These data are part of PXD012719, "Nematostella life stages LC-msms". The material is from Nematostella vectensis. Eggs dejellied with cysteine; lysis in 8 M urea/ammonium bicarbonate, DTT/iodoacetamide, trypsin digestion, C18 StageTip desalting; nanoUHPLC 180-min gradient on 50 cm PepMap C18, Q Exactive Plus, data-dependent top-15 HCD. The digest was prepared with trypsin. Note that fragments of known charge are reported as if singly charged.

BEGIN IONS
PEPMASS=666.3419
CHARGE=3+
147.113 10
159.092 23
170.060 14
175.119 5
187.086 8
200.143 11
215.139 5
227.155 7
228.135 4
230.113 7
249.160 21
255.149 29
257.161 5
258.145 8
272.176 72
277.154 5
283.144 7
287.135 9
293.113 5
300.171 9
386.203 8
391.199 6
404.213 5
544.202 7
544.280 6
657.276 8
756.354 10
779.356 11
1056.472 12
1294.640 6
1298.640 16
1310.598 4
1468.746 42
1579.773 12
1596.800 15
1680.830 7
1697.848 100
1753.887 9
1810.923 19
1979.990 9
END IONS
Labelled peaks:
y1: 147.113
immonium W: 159.092
int IT: 215.139
int TQ: 230.113
int YL-CO: 249.160
y2-H2O: 257.161
y2-NH3: 258.145
a2: 272.176
int YL: 277.154
int TQG: 287.135
b2: 300.171
y3-H2O: 386.203
y3: 404.213
y6: 779.356
y10: 1298.640
y12: 1468.746
y13-NH3: 1579.773
y13: 1596.800
y14-NH3: 1680.830
y14: 1697.848
y15: 1810.923
Ranking: {"WITQGISYLRPYDEQK": 0.99}
Modified residues: none; Molecular formula: C92H137N23O27; Calculated mass: 1996.0054 Da; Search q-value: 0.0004; Precursor neutral mass: 1996.004 Da; Residues whose order the peaks leave open: G5-I6, S7-R10, P11-D13, E14-Q15